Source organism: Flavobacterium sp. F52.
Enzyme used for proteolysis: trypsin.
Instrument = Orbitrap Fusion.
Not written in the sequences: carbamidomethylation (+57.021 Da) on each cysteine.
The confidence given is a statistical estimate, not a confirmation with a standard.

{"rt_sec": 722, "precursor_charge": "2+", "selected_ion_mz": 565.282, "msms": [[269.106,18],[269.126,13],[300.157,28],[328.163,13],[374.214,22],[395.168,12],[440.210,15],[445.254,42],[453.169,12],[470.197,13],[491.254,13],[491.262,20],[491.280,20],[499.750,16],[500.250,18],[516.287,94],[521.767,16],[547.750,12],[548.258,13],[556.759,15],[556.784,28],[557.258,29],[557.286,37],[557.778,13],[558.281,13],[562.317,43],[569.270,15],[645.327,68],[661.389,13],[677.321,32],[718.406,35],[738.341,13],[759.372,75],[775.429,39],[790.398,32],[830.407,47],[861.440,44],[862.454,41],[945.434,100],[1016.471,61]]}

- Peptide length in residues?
  The peptide is 11 residues long.

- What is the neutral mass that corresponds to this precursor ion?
  In daltons, 1128.549, from (m/z − 1.00728) × 2.

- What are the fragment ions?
  y3 +AQR = 374.214, y4 +A = 445.254, y5 +A = 516.287, y6 +E = 645.327, y7 +N = 759.372, y8 +A = 830.407, y9 +D = 945.434, y10 +A = 1016.471, b3 +IAD = 300.157, b8-18 = 738.341

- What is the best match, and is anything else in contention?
  IADANEAAAQR
Probability correct: 99%
Next best: none found

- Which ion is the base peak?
  The ion observed at m/z 945.434 is y9. It represents the last 9 residues (DANEAAAQR), charge 1+.

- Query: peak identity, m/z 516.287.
  The ion y5 accounts for m/z 516.287: the last 5 residues (AAAQR), charge 1+.